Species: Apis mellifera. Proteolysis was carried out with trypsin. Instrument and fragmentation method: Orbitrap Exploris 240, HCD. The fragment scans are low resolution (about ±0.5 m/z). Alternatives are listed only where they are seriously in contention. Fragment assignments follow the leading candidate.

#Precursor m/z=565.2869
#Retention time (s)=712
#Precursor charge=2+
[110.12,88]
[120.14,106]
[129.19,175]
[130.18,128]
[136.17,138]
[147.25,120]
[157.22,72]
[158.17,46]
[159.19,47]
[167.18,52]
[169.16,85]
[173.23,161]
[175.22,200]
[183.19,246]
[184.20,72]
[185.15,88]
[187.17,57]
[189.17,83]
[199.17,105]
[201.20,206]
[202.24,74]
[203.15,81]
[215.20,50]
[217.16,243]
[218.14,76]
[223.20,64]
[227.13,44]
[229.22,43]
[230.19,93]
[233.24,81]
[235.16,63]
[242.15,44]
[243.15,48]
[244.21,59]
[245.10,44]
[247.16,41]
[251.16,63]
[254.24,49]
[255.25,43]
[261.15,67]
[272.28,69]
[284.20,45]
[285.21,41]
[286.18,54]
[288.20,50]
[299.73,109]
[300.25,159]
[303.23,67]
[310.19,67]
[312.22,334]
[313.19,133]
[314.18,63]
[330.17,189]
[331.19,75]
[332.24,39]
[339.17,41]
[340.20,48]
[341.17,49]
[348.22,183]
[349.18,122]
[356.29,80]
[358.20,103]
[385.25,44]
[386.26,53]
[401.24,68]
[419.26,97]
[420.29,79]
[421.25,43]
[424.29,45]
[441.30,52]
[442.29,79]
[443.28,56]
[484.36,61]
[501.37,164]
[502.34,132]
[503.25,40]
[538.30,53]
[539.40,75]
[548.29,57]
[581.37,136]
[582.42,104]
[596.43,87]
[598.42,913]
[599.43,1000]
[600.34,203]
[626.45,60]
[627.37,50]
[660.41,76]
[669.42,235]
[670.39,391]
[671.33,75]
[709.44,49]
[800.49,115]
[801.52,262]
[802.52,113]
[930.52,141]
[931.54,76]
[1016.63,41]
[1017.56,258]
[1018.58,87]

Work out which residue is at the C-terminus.
It is arginine (R).

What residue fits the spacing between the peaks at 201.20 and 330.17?
Spacing 128.97 -> glutamate (E), residue mass 129.04.

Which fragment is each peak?
157.22 [y1-H2O]; 173.23 [a2]; 175.22 [y1]; 183.19 [b2-H2O]; 201.20 [b2]; 286.18 [y2-NH3]; 299.73 [y5²⁺]; 303.23 [y2]; 312.22 [b3-H2O]; 330.17 [b3]; 386.26 [y3-H2O]; 484.36 [y4-NH3]; 501.37 [y4]; 581.37 [y5-NH3]; 598.42 [y5]; 669.42 [y6]; 800.49 [y7]; 1016.63 [y9]

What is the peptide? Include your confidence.
ISEMAPPTQR
How sure: 99%

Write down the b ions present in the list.
b2 and b3.

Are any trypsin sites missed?
No.

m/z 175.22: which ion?
The peak at m/z 175.22 is y1: the last residue (R), charge 1+.